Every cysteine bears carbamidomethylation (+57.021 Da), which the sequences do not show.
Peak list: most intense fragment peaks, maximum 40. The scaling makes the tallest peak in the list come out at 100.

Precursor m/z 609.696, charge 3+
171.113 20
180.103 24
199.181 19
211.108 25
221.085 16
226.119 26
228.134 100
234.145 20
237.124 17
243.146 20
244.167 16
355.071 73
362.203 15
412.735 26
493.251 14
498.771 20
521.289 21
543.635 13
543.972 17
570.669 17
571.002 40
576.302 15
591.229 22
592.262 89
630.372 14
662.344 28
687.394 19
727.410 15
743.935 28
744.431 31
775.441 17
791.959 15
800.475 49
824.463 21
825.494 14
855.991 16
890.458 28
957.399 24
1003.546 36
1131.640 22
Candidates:
1) VQIINKKLDLSNVQSK 99%
Formula: C80H143N23O25 | Theoretical neutral mass: 1826.0625 Da | Matched intensity: 46% | Species: Homo sapiens | Neutral mass: 1826.066 Da | Stretches of unproven order: V1-Q2, S11-V13, S15-K16
Marked peaks: y2 +SK = 234.145 | y3 +Q = 362.203 | y6 +SNV = 662.344 | y7 +L = 775.441 | y8 +D = 890.458 | y9 +L = 1003.546 | y10 +K = 1131.640 | y11++ +K = 630.372 | y12++ +N = 687.394 | y13++ +I = 743.935 | y14++ +I = 800.475 | b2 +VQ = 228.134 | y14-NH3++ = 791.959 | y15-NH3++ = 855.991 | b2-NH3 = 211.108 | int NK = 243.146 | y13++ 13C = 744.431

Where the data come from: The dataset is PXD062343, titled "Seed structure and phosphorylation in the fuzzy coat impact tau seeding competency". The biological material was derived from Homo sapiens. Conditions of this sample: treatment: SAPK4 (MAPK13) kinase. Proteins were cut into peptides with trypsin. Instrument: Orbitrap Exploris 480, HCD.